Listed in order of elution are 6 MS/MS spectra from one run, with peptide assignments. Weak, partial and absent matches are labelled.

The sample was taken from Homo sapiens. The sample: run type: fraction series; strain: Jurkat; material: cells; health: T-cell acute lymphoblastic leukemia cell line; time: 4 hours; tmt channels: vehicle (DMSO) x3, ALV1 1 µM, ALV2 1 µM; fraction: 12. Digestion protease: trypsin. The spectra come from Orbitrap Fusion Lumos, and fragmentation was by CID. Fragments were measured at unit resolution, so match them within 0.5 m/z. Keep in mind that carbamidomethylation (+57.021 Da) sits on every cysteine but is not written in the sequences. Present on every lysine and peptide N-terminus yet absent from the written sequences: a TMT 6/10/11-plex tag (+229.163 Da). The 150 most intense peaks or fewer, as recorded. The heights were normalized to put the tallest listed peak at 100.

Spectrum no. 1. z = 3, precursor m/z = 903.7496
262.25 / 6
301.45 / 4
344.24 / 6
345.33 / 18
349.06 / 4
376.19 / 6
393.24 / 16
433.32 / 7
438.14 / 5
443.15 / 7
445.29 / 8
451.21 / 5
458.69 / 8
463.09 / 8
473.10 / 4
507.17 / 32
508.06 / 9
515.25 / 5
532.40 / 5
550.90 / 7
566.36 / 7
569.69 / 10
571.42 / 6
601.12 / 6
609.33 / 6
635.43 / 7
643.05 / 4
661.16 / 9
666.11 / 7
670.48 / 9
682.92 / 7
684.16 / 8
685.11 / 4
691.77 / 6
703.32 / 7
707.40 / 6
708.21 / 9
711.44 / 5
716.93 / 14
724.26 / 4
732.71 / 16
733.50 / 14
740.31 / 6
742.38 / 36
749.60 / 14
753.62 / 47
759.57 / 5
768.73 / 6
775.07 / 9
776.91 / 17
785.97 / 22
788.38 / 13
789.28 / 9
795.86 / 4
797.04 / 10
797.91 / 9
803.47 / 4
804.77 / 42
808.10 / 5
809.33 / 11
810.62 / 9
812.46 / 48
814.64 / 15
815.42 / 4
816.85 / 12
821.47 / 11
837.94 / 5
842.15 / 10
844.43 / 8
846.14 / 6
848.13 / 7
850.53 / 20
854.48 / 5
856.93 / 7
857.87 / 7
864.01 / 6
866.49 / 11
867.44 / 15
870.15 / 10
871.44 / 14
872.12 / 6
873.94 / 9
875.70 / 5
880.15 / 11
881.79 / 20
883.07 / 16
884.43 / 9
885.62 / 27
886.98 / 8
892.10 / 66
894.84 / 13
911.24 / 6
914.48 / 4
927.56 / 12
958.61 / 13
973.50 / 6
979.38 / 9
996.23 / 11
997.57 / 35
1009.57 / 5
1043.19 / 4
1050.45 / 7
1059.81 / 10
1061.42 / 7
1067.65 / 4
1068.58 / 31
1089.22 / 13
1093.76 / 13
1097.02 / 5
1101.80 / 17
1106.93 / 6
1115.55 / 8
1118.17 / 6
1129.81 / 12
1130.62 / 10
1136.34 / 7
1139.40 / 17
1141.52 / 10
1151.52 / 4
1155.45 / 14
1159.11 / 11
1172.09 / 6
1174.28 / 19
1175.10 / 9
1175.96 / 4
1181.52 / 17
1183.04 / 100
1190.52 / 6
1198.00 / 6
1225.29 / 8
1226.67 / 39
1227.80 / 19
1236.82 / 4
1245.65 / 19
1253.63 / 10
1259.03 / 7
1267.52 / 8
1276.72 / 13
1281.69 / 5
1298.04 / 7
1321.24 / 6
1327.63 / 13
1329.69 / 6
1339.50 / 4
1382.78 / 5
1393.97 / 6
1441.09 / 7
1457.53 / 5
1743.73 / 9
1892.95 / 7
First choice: N[+0.9840]GLGNQLSSGSHTSAASQCDSASSR
Match confidence: high, 90%
Next best: nothing close
Labelled peaks: y2 262.25 | b1 345.33 | y5 507.17 | y5 M+1 508.06 | y22^3 or y14^2 732.71 | b13^2 742.38 | b14^2 785.97 | y16^2 804.77 | b15-H2O^2 812.46 | b6 814.64 | b15^2 821.47 | y18-H2O^2 883.07 | y18^2 892.10 | b7 927.56 | y9 997.57 | y10 1068.58 | y22-H2O^2 1089.22 | b9 1101.80 | y11 1139.40 | y24-H2O^2 1174.28 | b22^2 1181.52 | y24^2 1183.04 | y12 1226.67 | y12 M+1 1227.80 | b11 1245.65 | y13 1327.63 | b12 1382.78

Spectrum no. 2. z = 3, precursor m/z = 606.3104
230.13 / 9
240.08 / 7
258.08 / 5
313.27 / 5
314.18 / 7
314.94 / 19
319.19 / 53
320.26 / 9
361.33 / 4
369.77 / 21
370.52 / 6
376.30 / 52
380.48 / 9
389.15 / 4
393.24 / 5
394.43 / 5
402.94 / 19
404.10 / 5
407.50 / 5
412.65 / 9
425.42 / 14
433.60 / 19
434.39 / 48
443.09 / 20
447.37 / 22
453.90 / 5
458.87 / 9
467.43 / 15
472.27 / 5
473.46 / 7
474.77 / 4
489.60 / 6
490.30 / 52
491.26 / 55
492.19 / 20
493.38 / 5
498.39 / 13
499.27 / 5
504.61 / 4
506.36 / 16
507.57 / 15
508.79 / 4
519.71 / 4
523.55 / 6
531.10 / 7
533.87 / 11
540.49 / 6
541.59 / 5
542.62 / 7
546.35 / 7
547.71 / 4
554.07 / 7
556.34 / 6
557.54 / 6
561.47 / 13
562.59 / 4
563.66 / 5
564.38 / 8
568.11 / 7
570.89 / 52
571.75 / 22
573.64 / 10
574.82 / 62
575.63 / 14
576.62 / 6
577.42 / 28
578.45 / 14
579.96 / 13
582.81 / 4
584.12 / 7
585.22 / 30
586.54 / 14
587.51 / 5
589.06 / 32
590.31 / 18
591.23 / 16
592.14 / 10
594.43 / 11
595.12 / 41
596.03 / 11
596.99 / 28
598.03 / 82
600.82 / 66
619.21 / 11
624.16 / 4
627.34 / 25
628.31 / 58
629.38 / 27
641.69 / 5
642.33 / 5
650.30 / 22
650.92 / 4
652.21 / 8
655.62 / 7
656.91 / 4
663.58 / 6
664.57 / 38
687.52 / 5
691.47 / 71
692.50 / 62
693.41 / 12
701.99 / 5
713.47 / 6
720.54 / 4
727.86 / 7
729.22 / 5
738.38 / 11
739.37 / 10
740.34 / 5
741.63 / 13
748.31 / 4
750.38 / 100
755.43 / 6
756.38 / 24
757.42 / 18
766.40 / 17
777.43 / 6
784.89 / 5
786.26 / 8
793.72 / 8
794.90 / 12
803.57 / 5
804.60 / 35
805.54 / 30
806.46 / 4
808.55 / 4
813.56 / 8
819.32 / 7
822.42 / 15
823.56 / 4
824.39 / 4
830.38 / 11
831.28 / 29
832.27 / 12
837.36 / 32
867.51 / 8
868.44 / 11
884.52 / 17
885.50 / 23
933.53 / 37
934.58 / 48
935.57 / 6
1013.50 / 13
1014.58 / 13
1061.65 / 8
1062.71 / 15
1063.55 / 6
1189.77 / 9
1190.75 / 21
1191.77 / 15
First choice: YLANIEQQHGN[+0.9840]SGR
Match confidence: moderate, 75%
Next best: YLANIEQQ[+0.9840]HGNSGR [very low, 20%]
Localization is not certain.
Labelled peaks (best match): y6^2 314.94 | y3 319.19 | y10^3 376.30 | b1 393.24 | y4 434.39 | y5 491.26 | y5 M+1 492.19 | b2 506.36 | b3 577.42 | b3 M+1 578.45 | b8-H2O^2 586.54 | b8^2 595.12 | y6 628.31 | y6 M+1 629.38 | b4 691.47 | y7 756.38 | b12^2 793.72 | b5 804.60 | y8 884.52 | b6 933.53 | y9 1013.50 | b7 1061.65 | b8 1189.77

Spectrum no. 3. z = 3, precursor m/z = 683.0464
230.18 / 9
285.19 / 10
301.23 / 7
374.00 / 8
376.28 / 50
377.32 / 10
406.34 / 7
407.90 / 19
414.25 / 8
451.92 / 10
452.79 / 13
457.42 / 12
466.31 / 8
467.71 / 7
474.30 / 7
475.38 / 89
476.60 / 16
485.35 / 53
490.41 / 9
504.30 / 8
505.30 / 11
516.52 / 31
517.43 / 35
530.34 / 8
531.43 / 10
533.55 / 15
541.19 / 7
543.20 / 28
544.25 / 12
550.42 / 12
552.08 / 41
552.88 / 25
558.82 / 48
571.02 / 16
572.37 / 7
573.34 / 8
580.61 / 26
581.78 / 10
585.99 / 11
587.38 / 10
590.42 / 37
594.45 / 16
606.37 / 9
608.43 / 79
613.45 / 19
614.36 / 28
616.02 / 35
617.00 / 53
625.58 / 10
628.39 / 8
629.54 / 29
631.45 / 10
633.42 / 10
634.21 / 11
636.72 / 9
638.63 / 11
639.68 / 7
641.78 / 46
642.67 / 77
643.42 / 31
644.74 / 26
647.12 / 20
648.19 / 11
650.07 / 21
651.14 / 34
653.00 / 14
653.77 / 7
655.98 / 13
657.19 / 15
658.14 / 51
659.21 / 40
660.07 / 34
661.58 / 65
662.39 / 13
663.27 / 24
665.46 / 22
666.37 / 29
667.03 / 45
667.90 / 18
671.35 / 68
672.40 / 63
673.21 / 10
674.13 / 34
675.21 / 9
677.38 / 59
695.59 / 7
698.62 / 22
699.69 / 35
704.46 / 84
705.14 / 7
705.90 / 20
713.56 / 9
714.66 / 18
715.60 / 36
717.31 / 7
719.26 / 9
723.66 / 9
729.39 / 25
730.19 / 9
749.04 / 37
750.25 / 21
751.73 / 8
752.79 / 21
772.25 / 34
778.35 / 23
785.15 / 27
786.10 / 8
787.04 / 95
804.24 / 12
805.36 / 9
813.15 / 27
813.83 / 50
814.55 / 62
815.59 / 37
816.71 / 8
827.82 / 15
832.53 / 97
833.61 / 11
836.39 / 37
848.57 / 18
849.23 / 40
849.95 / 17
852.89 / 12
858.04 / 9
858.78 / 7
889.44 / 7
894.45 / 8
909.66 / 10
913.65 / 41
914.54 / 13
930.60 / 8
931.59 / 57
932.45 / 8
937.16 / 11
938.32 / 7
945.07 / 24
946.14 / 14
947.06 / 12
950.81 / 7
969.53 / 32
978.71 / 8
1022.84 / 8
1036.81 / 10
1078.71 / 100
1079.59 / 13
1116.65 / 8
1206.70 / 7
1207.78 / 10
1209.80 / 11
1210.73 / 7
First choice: LAETSTVFHQNDVK
Match confidence: very high, 99%
Next best: nothing close
Labelled peaks: y1 376.28 | y1 M+1 377.32 | b2 414.25 | y2-H2O or b7-H2O^2 457.42 | b7^2 466.31 | y2 475.38 | y6^2 485.35 | y7^2 558.82 | y3-H2O 572.37 | y3-NH3 573.34 | y3 590.42 | y8^2 or b9^2 608.43 | prec-H2O^3 677.38 | y4 704.46 | b11^2 729.39 | b12^2 787.04 | y5 or b6 832.53 | b13^2 836.39 | y13^2 852.89 | b7 931.59 | b7 M+1 932.45 | y6 969.53 | b8 1078.71 | b8 M+1 1079.59 | y7 1116.65

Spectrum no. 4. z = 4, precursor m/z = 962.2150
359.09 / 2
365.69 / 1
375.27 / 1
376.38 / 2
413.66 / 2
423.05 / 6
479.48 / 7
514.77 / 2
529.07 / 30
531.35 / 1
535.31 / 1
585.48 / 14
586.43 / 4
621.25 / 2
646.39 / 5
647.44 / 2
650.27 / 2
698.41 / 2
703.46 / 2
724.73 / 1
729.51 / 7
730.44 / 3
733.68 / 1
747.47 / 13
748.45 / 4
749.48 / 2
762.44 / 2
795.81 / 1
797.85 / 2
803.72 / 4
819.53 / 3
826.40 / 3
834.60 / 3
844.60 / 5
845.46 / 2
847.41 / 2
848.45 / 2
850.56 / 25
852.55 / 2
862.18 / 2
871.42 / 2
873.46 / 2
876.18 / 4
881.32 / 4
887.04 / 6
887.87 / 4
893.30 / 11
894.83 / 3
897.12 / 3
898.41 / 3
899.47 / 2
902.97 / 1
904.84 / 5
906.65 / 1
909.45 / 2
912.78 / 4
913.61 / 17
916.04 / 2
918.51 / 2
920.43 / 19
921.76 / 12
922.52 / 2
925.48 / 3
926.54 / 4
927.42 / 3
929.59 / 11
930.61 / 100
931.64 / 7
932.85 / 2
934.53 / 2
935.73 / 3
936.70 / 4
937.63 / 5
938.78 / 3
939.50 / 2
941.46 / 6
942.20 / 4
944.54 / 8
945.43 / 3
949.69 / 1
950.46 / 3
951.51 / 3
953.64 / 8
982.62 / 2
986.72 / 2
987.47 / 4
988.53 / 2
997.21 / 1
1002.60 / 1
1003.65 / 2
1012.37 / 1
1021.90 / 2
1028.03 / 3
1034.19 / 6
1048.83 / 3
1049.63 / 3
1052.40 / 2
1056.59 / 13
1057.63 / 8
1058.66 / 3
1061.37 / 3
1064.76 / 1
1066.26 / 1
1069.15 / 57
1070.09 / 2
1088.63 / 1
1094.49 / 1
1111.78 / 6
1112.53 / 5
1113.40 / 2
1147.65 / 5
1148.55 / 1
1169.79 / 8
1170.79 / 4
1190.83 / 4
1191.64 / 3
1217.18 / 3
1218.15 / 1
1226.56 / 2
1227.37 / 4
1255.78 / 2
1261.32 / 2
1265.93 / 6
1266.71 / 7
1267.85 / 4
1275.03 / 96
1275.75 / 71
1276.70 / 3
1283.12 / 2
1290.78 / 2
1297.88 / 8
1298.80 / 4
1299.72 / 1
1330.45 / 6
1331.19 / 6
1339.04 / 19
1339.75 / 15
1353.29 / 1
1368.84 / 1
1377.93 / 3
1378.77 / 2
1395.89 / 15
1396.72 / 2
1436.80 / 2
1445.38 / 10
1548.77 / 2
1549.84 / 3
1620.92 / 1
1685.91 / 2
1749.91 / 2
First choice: EATDTPIVIQPASATETTQLTADSHPSYHTDGFN[+0.9840]
Match confidence: moderate, 75%
Next best: EATDTPIVIQPASATETTQLTADSHPSYHTDGFN picked at isotope +1 [very low, 10%]
Labelled peaks (best match): b8^2 529.07 | b9^2 585.48 | b4 646.39 | b4 M+1 647.44 | b5-H2O 729.51 | b5-H2O M+1 730.44 | b5 747.47 | b5 M+1 748.45 | b6 844.60 | b6 M+1 845.46 | y24^3 850.56 | y25^3 893.30 | a7 929.59 | y8 941.46 | b8 1056.59 | b8 M+1 1057.63 | y21^2 1147.65 | b9 1169.79 | b9 M+1 1170.79 | y24^2 1275.03 | b10 1297.88 | b10 M+1 1298.80 | y25^2 1339.04 | y26^2 or b25-H2O^2 1395.89 | y27^2 1445.38 | y14 1549.84

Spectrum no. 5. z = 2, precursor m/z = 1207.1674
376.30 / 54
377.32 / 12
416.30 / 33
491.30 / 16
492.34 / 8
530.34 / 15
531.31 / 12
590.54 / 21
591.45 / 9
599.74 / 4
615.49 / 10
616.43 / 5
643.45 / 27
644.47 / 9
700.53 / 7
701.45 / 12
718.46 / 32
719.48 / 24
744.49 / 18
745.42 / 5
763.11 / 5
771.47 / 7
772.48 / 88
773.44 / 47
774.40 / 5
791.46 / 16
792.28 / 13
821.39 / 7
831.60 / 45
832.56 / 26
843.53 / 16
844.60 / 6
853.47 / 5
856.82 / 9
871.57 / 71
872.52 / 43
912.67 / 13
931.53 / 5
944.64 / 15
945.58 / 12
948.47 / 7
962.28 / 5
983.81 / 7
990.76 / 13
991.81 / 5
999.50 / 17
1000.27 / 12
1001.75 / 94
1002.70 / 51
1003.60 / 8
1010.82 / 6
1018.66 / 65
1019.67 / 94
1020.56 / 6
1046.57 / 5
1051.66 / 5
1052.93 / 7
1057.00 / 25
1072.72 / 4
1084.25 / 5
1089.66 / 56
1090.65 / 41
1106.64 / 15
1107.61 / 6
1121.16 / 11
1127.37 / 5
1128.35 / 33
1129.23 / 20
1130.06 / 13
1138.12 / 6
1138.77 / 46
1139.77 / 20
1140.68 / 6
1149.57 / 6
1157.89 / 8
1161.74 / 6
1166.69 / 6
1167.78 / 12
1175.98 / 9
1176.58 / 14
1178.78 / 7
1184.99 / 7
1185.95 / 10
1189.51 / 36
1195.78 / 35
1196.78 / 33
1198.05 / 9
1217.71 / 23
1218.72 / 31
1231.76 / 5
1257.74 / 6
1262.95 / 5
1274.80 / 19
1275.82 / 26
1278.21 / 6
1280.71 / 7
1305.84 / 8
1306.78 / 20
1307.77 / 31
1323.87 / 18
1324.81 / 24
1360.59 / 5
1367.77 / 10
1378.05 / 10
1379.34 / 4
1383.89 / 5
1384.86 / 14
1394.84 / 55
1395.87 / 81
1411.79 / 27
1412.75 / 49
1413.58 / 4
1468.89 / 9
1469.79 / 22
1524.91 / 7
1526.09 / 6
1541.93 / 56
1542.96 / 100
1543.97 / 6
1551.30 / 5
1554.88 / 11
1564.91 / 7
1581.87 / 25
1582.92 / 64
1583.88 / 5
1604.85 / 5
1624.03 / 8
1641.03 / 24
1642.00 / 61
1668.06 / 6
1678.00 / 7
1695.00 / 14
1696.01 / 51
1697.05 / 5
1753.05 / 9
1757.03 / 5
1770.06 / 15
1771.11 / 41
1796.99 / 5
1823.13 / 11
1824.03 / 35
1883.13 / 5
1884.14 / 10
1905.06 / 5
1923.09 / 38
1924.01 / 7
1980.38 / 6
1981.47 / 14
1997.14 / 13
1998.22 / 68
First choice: ADNIEVFAQGHGIIQVDK picked at isotope +1
Match confidence: high, 90%
Next best: ADNIEVFAQGHGIIQ[+0.9840]VDK [very low, 5%]
Either deamidation, or the instrument picked a heavier isotope.
Labelled peaks (best match): y1 376.30 | y1 M+1 377.32 | b2 416.30 | y2 491.30 | b3 530.34 | y3 590.54 | y3 M+1 591.45 | a4 615.49 | b4 643.45 | b4 M+1 644.47 | y4-H2O 700.53 | y4-NH3 701.45 | y4 718.46 | a5 744.49 | y12^2 771.47 | b5 772.48 | b5 M+1 773.44 | b13^2 791.46 | y5 831.60 | y5 M+1 832.56 | a6 843.53 | b6-H2O 853.47 | b6 871.57 | b6 M+1 872.52 | y6 944.64 | y7 1001.75 | y7 M+1 1002.70 | b7 1018.66 | b8-NH3 1072.72 | b8 1089.66 | b8 M+1 1090.65 | y8 1138.77 | y8 M+1 1139.77 | y9-NH3 1178.78 | y9 1195.78 | prec-H2O^2 1198.05 | b9 1217.71 | b10-NH3 1257.74 | b10 1274.80 | y10-H2O 1305.84 | y10-NH3 1306.78 | y10 1323.87 | a11 1383.89 | y11 1394.84 | b11 1411.79 | b12 1468.89 | y12-NH3 1524.91 | y12-NH3 M+1 1526.09 | y12 1541.93 | b13-NH3 1564.91 | b13 1581.87 | y13-NH3 1624.03 | y13 1641.03 | b14-NH3 1678.00 | b14 1695.00 | y14-NH3 1753.05 | y14 1770.06 | b15 1823.13 | y15 1883.13 | b16-NH3 1905.06 | y16 1997.14

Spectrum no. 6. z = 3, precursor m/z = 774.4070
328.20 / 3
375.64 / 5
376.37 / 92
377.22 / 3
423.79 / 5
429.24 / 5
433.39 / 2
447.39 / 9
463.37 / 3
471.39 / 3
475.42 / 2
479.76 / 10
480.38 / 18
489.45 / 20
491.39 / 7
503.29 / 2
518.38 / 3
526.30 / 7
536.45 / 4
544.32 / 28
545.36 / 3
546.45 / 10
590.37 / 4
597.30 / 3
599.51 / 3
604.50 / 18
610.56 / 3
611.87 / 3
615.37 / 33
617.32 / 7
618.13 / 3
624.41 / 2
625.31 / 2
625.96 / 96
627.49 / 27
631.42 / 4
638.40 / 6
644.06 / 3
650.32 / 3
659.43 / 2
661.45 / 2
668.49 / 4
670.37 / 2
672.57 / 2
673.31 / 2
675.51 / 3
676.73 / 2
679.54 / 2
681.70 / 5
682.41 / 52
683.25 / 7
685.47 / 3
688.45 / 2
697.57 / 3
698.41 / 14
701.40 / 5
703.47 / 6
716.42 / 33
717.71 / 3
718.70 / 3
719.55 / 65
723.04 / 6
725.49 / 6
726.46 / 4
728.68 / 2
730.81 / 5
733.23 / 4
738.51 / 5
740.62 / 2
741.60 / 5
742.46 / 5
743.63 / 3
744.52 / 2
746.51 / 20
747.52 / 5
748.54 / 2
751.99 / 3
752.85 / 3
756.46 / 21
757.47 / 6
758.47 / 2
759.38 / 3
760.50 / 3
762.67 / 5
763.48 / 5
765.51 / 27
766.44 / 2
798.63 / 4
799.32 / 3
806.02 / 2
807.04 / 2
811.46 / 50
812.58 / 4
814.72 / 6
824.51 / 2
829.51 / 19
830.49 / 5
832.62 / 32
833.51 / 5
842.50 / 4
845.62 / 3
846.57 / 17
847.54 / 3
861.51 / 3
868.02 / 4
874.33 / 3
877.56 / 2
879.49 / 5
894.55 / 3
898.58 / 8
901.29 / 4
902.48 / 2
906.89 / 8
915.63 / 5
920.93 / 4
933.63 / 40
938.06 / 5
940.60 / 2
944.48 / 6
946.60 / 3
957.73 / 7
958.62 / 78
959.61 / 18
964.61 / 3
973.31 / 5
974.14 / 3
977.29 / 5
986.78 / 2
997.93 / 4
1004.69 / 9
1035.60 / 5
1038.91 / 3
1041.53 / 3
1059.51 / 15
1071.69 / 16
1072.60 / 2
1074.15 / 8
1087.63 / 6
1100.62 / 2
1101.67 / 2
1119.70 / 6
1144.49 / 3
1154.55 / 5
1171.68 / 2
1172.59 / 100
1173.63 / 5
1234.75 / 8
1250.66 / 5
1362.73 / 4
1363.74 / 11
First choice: VAASCGAIQYIPTELDQ[+0.9840]VR
Match confidence: high, 85%
Next best: nothing close
Labelled peaks: b3 471.39 | y8^2 479.76 | y4 518.38 | b9^2 544.32 | b10^2 625.96 | y5 631.42 | b7 846.57 | b7 M+1 847.54 | y7 861.51 | y8 958.62 | y9 1071.69 | y9 M+1 1072.60 | b18^2 1074.15 | b9 1087.63 | y10 1234.75 | b10 1250.66 | y11 1362.73 | b11 1363.74